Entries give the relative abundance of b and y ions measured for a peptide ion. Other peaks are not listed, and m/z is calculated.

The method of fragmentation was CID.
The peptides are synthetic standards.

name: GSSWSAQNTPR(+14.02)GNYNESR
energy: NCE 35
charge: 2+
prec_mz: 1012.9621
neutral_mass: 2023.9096
391.19  40 [y3]
505.20  70 [b5]
553.77  80 [y9^2+]
576.24  20 [b6]
593.78  20 [b11^2+]
604.29  90 [y10^2+]
622.29  20 [b12^2+]
661.32  40 [y11^2+]
668.30  340 [y5]
679.32  30 [b13^2+]
704.30  60 [b7]
725.35  70 [y12^2+]
760.85  100 [b14^2+]
782.34  180 [y6]
804.38  160 [y14^2+]
817.87  30 [b15^2+]
818.34  50 [b8]
839.36  860 [y7]
882.39  40 [b16^2+]
897.42  240 [y15^2+]
919.39  170 [b9]
925.91  30 [b17^2+]
940.94  200 [y16^2+]
984.45  80 [y17^2+]
1016.44  20 [b10]
1106.53  190 [y9]
1186.56  250 [b11]
1207.58  40 [y10]
1243.58  90 [b12]
1357.62  70 [b13]
1520.69  90 [b14]
1607.75  10 [y14]
1634.73  100 [b15]
1763.77  1000 [b16]
1850.81  150 [b17]

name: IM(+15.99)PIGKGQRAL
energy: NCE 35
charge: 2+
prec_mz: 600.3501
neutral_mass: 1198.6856
261.13  148 [b2]
359.24  19 [y3]
470.29  889 [y9^2+]
471.26  426 [b4]
487.30  111 [y4]
499.28  56 [b9^2+]
528.29  37 [b5]
534.80  74 [b10^2+]
543.81  167 [y10^2+]
544.32  241 [y5]
672.42  56 [y6]
729.44  222 [y7]
842.52  37 [y8]
939.57  1000 [y9]

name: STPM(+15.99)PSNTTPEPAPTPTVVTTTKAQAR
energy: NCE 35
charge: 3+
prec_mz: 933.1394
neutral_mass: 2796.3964
636.87  143 [y12^2+]
735.92  143 [y14^2+]
819.96  572 [y16^2+]
876.49  95 [y8]
975.56  95 [y9]
983.53  333 [y19^2+]
1034.06  238 [y20^2+]
1091.08  95 [y21^2+]
1183.12  1000 [y23^2+]
1256.55  95 [b12]
1272.73  95 [y12]
1305.17  48 [y25^2+]
1470.83  95 [y14]

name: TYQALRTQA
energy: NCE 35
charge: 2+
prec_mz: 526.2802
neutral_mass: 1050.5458
218.11  30 [y2]
238.13  40 [y4^2+]
265.12  230 [b2]
319.16  140 [y3]
367.20  30 [b6^2+]
393.18  130 [b3]
394.22  260 [y7^2+]
417.73  40 [b7^2+]
464.21  320 [b4]
475.26  430 [y4]
481.76  1000 [b8^2+]
577.30  150 [b5]
588.35  320 [y5]
659.38  530 [y6]
733.40  340 [b6]
787.44  660 [y7]
834.45  90 [b7]

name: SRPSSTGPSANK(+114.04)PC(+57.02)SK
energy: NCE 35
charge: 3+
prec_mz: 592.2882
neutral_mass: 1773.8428
234.14  20 [y2]
244.14  110 [b2]
258.13  20 [b5^2+]
337.17  20 [b7^2+]
367.19  80 [y5^2+]
385.69  30 [b8^2+]
394.18  30 [y3]
424.21  80 [y6^2+]
428.23  50 [b4]
429.21  70 [b9^2+]
459.73  60 [y7^2+]
464.73  120 [b10^2+]
491.23  1000 [y4]
515.26  60 [b5]
521.75  70 [b11^2+]
551.77  230 [y9^2+]
580.28  230 [y10^2+]
616.30  120 [b6]
630.80  30 [y11^2+]
642.82  500 [b12^2+]
673.33  250 [b7]
674.32  80 [y12^2+]
691.34  10 [b13^2+]
733.37  120 [y5]
766.36  180 [y14^2+]
770.38  20 [b8]
771.36  40 [b14^2+]
814.88  60 [b15^2+]
847.41  220 [y6]
857.41  70 [b9]
918.45  80 [y7]
928.45  110 [b10]
1005.48  50 [y8]
1042.49  70 [b11]
1102.53  10 [y9]